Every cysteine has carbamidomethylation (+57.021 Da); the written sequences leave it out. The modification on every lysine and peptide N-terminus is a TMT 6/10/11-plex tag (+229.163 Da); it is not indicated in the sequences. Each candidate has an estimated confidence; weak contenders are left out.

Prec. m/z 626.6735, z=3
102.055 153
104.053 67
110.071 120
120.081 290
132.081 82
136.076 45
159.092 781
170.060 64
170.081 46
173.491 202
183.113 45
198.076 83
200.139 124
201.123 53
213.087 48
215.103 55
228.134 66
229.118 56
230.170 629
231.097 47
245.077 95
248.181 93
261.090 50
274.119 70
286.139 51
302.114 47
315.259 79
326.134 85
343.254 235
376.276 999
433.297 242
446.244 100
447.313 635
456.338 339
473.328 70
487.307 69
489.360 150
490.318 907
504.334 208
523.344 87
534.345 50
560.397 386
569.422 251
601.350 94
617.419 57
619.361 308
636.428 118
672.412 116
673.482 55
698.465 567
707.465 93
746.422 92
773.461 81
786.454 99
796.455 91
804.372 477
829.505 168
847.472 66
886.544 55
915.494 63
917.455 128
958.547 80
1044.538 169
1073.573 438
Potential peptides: {"LLIEMEDWEGGK": 0.99}
Modifications: only the fixed ones; Precursor mass error: -1.3 ppm; Intensity explained: 56%; Bonds covered: 11 of 11; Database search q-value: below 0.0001; Precursor neutral mass: 1876.999 Da
Peak annotations:
102.055 153 immonium E
104.053 67 immonium M
110.071 120 n/a
120.081 290 n/a
132.081 82 n/a
136.076 45 n/a
159.092 781 immonium W
170.060 64 n/a
170.081 46 n/a
173.491 202 n/a
183.113 45 n/a
198.076 83 n/a
200.139 124 n/a
201.123 53 n/a
213.087 48 n/a
215.103 55 n/a
228.134 66 n/a
229.118 56 n/a
230.170 629 whole tag
231.097 47 n/a
245.077 95 int. ED
248.181 93 n/a
261.090 50 int. EM
274.119 70 int. DW-CO
286.139 51 n/a
302.114 47 int. DW
315.259 79 a1
326.134 85 n/a
343.254 235 b1
376.276 999 y1
433.297 242 y2
446.244 100 n/a
447.313 635 n/a
456.338 339 b2
473.328 70 n/a
487.307 69 n/a
489.360 150 n/a
490.318 907 y3
504.334 208 n/a
523.344 87 n/a
534.345 50 n/a
560.397 386 n/a
569.422 251 b3
601.350 94 y4-H2O
617.419 57 n/a
619.361 308 y4
636.428 118 n/a
672.412 116 n/a
673.482 55 n/a
698.465 567 b4
707.465 93 n/a
746.422 92 n/a
773.461 81 n/a
786.454 99 n/a
796.455 91 n/a
804.372 477 n/a
829.505 168 b5
847.472 66 n/a
886.544 55 n/a
915.494 63 n/a
917.455 128 n/a
958.547 80 b6
1044.538 169 n/a
1073.573 438 b7

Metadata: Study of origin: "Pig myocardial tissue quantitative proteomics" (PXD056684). Species sampled: Sus scrofa domesticus. Peptides were produced with trypsin as the protease. Instrument used: Orbitrap Fusion. Fragmentation used: HCD.